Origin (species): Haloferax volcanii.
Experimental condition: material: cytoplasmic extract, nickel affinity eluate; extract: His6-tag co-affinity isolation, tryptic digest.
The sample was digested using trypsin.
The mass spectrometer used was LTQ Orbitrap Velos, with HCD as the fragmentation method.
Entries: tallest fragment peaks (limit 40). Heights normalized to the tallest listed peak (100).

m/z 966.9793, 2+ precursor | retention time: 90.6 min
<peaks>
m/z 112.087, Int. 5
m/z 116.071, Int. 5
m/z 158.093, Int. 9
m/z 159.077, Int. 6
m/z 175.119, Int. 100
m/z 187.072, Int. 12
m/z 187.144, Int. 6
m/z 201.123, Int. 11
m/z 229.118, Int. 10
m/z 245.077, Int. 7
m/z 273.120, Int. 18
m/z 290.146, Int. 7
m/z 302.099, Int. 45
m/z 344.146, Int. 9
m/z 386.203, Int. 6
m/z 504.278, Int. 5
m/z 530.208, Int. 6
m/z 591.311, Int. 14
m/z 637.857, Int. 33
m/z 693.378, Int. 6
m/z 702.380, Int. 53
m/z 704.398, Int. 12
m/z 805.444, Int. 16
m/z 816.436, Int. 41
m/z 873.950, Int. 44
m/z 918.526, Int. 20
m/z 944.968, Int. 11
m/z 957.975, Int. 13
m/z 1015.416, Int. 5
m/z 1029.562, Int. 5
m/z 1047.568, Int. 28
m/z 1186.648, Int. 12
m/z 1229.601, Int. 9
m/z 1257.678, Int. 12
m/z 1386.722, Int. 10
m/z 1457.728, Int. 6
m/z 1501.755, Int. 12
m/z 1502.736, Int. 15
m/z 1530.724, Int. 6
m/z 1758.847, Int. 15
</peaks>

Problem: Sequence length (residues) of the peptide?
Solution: 17 residues in total.

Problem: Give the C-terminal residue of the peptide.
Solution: Arginine, symbol R.

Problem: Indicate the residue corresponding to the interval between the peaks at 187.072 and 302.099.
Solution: Observed difference: 115.027. Matching residue: aspartate (D). Residue mass: 115.027.

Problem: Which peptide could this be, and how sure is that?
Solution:
#1 ADDLDEARELTLSTIDR [99%]

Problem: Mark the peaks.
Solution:
y(1)	175.119
y(12)(2+)	702.380
b(3)	302.099
y(15)(2+)	873.950
y(14)(2+)	816.436
y(11)(2+)	637.857
y(9)	1047.568
y(8)	918.526
y(2)-NH3	273.120
y(7)	805.444
b(16)	1758.847
a(14)	1502.736
y(5)	591.311
precursor-H2O(2+)	957.975
y(13)-NH3	1501.755
y(10)-NH3	1186.648
y(11)-NH3	1257.678
b(2)	187.072
y(6)	704.398
internal LS	201.123
internal DL	229.118
y(12)-NH3	1386.722
y(1)-NH3	158.093
internal DDL	344.146
internal DE	245.077
y(2)	290.146
b(14)	1530.724
y(3)-NH3	386.203
b(5)	530.208
y(12)-H2O(2+)	693.378
a(2)	159.077
Imm-R-NH3	112.087
y(9)-H2O	1029.562
y(4)	504.278

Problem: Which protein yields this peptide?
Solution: Translation initiation factor eIF-2B (FQA18_04565, A0A6C0UW22), residues 78 to 94 (other genes whose proteins hold it: 1).

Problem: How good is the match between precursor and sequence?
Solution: The error is +0.2 ppm relative to the theoretical m/z of 966.9791.